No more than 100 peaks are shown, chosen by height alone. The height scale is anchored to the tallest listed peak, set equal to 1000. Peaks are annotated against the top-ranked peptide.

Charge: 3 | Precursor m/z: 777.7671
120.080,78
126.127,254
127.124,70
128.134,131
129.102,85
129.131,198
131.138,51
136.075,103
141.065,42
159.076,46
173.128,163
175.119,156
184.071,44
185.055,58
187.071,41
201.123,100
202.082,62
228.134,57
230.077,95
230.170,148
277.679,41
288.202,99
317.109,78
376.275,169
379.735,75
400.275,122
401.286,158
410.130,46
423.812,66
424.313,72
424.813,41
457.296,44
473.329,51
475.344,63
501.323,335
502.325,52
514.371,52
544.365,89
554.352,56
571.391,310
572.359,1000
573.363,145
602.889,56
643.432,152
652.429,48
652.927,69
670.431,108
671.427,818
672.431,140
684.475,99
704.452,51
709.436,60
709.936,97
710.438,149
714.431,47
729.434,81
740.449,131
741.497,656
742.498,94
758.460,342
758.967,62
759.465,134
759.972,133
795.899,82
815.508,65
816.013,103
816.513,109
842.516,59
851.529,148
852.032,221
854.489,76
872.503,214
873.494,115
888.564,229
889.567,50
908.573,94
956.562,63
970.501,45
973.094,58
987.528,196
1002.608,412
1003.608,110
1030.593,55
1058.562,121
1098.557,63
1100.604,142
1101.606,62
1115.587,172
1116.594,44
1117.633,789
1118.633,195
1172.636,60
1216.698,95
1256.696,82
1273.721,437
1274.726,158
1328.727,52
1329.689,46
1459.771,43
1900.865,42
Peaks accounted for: 120.08 is Imm-F, 126.13 is reporter ion, 127.12 is reporter ion, 128.13 is reporter ion, 129.13 is reporter ion, 131.14 is reporter ion, 159.08 is int. N[Deamidated]A-CO, 175.12 is y1, 184.07 is int. SN-H2O, 187.07 is int. N[Deamidated]A, 202.08 is int. SN, 228.13 is int. AGV, 230.08 is int. NN[Deamidated], 230.17 is whole tag, 288.20 is y2, 317.11 is int. SNN[Deamidated], 400.28 is b2, 401.29 is y3, 473.33 is a3, 501.32 is b3, 502.33 is b3 13C, 514.37 is y4, 544.37 is a4, 554.35 is b4-H2O, 571.39 is y5, 572.36 is b4, 573.36 is b4 13C, 643.43 is a5, 671.43 is b5, 672.43 is b5 13C, 684.48 is y6, 740.45 is b6-H2O, 741.50 is y7, 742.50 is y7 13C, 758.46 is b6, 759.47 is b6 13C, 854.49 is b7-H2O, 872.50 is b7, 888.56 is y8, 889.57 is y8 13C, 970.50 is b8-NH3, 987.53 is b8, 1002.61 is y9, 1003.61 is y9 13C, 1058.56 is b9, 1098.56 is b10-NH3, 1100.60 is y10-NH3, 1101.61 is y10-NH3 13C, 1115.59 is b10, 1116.59 is b10 13C, 1117.63 is y10, 1118.63 is y10 13C, 1216.70 is y11, 1256.70 is y12-NH3, 1273.72 is y12, 1274.73 is y12 13C, 1329.69 is b12
First choice: [TMT6plex]-GLTAVSNN[Deamidated]AGVDNFGLGLLLR
Match confidence: confident, 98%
Other contenders: none
Calculated mass: 2330.2797 Da
Error: -0.1 ppm
Intensity explained: 75%
Bond coverage: 19 of 20
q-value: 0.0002
Protein's organism: Felis catus

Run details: Sample origin: Felis catus. Recorded for this sample: material: kidney medulla. Protease used: trypsin. MS used: Orbitrap Fusion Lumos.